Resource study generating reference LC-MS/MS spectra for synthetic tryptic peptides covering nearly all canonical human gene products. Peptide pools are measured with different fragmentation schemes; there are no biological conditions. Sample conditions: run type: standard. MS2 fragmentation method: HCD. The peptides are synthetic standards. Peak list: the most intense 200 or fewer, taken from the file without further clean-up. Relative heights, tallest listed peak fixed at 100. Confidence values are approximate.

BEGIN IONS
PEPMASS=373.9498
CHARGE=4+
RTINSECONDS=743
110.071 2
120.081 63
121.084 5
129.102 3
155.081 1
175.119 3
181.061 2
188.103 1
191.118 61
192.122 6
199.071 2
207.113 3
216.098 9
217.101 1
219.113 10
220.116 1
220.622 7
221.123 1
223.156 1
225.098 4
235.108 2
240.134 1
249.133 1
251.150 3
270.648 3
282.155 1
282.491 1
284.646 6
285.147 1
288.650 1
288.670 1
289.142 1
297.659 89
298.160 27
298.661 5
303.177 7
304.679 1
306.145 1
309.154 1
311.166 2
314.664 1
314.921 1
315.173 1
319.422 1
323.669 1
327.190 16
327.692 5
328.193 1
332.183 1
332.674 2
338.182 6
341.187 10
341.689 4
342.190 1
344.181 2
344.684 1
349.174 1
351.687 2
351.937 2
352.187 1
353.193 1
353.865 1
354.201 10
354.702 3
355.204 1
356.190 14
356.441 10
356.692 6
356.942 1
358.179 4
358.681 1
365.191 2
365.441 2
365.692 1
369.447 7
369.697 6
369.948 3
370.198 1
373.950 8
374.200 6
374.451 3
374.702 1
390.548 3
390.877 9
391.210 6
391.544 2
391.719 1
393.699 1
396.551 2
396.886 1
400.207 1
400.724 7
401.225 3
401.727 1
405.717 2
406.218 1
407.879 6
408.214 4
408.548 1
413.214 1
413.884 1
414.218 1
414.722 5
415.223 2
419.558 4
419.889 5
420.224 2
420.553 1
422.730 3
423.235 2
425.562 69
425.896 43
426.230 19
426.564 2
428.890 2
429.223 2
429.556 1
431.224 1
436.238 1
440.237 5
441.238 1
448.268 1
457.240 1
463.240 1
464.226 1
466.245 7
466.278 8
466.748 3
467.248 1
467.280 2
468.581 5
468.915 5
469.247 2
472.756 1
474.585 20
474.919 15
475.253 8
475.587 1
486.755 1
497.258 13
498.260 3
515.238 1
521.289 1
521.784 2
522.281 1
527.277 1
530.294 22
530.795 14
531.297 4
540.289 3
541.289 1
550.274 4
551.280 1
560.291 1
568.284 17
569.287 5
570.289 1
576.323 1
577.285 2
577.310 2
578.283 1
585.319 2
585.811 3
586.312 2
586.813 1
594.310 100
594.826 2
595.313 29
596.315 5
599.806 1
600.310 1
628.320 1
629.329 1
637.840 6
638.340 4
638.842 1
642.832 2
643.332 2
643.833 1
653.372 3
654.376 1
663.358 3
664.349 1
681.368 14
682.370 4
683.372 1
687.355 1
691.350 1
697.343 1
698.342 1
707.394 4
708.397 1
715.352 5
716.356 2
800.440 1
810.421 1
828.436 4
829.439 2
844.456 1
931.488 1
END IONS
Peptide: AFSQKSHLPGHQR
Assignment confidence: 0.99
Competing matches: none found
Mods: none
Calculated mass: 1491.7695 Da
Bonds covered: 12 of 12
Observed mass: 1491.770 Da
Order taken from the database: none
Peak labels:
ion	m/z
immonium H	110.071
immonium F	120.081
immonium F isotope	121.084
internal-PG	155.081
y1	175.119
internal-SQ-CO	188.103
a2	191.118
a2 isotope	192.122
internal-FS-CO	207.113
internal-SQ	216.098
internal-SQ isotope	217.101
b2	219.113
b2 isotope	220.116
y3++	220.622
y3++ isotope	221.123
internal-HL-CO	223.156
internal-SH	225.098
internal-FS	235.108
y4++	249.133
internal-HL	251.150
y7+++	282.155
y7+++ isotope	282.491
y5-NH3++	289.142
y5++	297.659
y5++ isotope	298.160
y5++ 2nd isotope	298.661
y2	303.177
b3	306.145
y8+++	311.166
y11++++	319.422
internal-SHL	338.182
internal-KSH	353.193
y9+++	353.865
y6++	354.201
y6++ isotope	354.702
y6++ 2nd isotope	355.204
y12++++	356.190
y12++++ isotope	356.441
y12++++ 2nd isotope	356.692
y12++++ 3rd isotope	356.942
precursor-H2O++++	369.447
precursor-H2O++++ isotope	369.697
precursor-H2O++++ 2nd isotope	369.948
precursor-H2O++++ 3rd isotope	370.198
precursor++++	373.950
precursor++++ isotope	374.200
precursor++++ 2nd isotope	374.451
precursor++++ 3rd isotope	374.702
b7++	393.699
y10+++	396.551
y10+++ isotope	396.886
y7++	422.730
y7++ isotope	423.235
y11+++	425.562
y11+++ isotope	425.896
y11+++ 2nd isotope	426.230
y11+++ 3rd isotope	426.564
internal-SQKS	431.224
y3	440.237
y3 isotope	441.238
y8-H2O++	457.240
y8++	466.245
internal-KSHL	466.278
y8++ isotope	466.748
y8++ 2nd isotope	467.248
internal-KSHL isotope	467.280
y12+++	474.585
y12+++ isotope	474.919
y12+++ 2nd isotope	475.253
y12+++ 3rd isotope	475.587
y4	497.258
precursor+++	498.260
y9-H2O++	521.289
y9-NH3++	521.784
y9-NH3++ isotope	522.281
b10++	527.277
y9++	530.294
y9++ isotope	530.795
y9++ 2nd isotope	531.297
y5-NH3	577.285
y5-NH3 isotope	578.283
y10-H2O++	585.319
y10-NH3++	585.811
y10-NH3++ isotope	586.312
y10-NH3++ 2nd isotope	586.813
y5	594.310
y5 isotope	595.313
y5 2nd isotope	596.315
y11-NH3++	629.329
y11++	637.840
y11++ isotope	638.340
y11++ 2nd isotope	638.842
y6	707.394
y6 isotope	708.397
y7	844.456
y8	931.488